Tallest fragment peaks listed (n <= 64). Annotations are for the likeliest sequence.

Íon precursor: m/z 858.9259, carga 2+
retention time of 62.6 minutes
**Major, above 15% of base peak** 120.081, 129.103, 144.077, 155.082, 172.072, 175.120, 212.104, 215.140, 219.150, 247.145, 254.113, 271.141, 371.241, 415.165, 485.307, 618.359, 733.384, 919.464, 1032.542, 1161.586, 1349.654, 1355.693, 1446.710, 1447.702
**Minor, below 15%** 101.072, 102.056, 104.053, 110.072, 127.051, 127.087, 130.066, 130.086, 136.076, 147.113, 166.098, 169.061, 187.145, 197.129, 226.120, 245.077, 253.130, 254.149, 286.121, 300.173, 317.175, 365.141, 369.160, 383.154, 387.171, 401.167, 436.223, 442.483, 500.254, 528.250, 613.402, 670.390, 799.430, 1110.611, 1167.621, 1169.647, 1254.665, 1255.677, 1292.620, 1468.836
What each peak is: 175.120 y1 +R, 618.359 y5, 733.384 y6 +D, 919.464 y7 +W, 1032.542 y8 +I, 1161.586 y9 +E, 1292.620 y10 +M, 1349.654 y11 +G, 1446.710 y12 +P, 172.072 b2 +NG, 271.141 b3 +V, 371.241 y3-H2O, 253.130 b3-H2O, 254.113 b3-NH3, 144.077 a2, 127.087 internal PG-CO, 155.082 internal PG, 187.145 internal TL-CO, 197.129 internal VP, 215.140 internal TL, 254.149 internal GVP, 286.121 internal PGM, 300.173 internal IW, 415.165 internal PGME, 528.250 internal PGMEI, 101.072 immonium Q, 102.056 immonium E, 104.053 immonium M, 1447.702 y12 iso1
Possible identities:
1. NGVPGMEIWDTQTLR [high, 99%]
Modifications: none
Calculated mass: 1715.8301 Da
Explained intensity: 66%
Cleavages seen: 10 of 14
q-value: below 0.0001
Protein match: FAD dependent oxidoreductase (FUT82_04420, A0A0B7GTD3)
Observed mass: 1715.837 Da
Probable second peptide in the scan: FVITSGPTIEAIDPVR (2+, m/z 857.98): 247.145 b2, 670.390 y6, 799.430 y7, 1110.611 y10, 1254.665 y12

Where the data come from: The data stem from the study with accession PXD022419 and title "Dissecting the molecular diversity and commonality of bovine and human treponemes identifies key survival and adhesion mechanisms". Sample details: material: cell pellet. The enzyme used for digestion was trypsin. The instrument in this experiment was Q Exactive.